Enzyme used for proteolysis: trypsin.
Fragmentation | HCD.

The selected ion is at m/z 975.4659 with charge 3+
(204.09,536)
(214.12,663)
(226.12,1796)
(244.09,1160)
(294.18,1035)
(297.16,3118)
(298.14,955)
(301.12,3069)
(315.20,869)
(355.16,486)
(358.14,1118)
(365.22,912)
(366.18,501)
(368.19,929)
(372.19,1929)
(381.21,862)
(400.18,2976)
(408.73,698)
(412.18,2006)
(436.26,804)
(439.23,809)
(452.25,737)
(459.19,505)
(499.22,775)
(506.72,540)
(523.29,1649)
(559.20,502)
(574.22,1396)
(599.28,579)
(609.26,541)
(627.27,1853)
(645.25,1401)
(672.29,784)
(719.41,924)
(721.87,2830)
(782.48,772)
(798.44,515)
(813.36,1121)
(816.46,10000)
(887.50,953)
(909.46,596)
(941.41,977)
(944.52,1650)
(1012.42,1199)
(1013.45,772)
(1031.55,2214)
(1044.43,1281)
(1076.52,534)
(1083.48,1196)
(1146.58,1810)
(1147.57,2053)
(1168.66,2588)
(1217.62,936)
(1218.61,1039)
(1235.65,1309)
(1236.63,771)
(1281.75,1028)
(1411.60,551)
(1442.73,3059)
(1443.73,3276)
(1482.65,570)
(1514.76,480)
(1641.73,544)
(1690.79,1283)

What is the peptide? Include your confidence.
- DGAGVPMETDAPAQAAPGAADSGAPPVAASFK	0.99

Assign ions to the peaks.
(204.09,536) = ?
(214.12,663) = ?
(226.12,1796) = int APG
(244.09,1160) = b3
(294.18,1035) = y2
(297.16,3118) = int PAQ
(298.14,955) = ?
(301.12,3069) = b4
(315.20,869) = ?
(355.16,486) = int DAPA
(358.14,1118) = int PME
(365.22,912) = int APPV
(366.18,501) = ?
(368.19,929) = int APAQ
(372.19,1929) = a5
(381.21,862) = y3
(400.18,2976) = b5
(408.73,698) = y8^2
(412.18,2006) = int PGAAD
(436.26,804) = int PPVAA
(439.23,809) = int PAQAA
(452.25,737) = y4
(459.19,505) = int PMET
(499.22,775) = int PGAADS
(506.72,540) = ?
(523.29,1649) = y5
(559.20,502) = ?
(574.22,1396) = int PMETD
(599.28,579) = ?
(609.26,541) = ?
(627.27,1853) = ?
(645.25,1401) = int PMETDA
(672.29,784) = ?
(719.41,924) = y7
(721.87,2830) = y16^2
(782.48,772) = ?
(798.44,515) = ?
(813.36,1121) = ?
(816.46,10000) = y8
(887.50,953) = y9
(909.46,596) = ?
(941.41,977) = ?
(944.52,1650) = y10
(1012.42,1199) = ?
(1013.45,772) = ?
(1031.55,2214) = y11
(1044.43,1281) = b11
(1076.52,534) = ?
(1083.48,1196) = ?
(1146.58,1810) = y12
(1147.57,2053) = y12 13C
(1168.66,2588) = ?
(1217.62,936) = y13
(1218.61,1039) = ?
(1235.65,1309) = ?
(1236.63,771) = ?
(1281.75,1028) = ?
(1411.60,551) = b15
(1442.73,3059) = y16
(1443.73,3276) = y16 13C
(1482.65,570) = b16
(1514.76,480) = ?
(1641.73,544) = ?
(1690.79,1283) = ?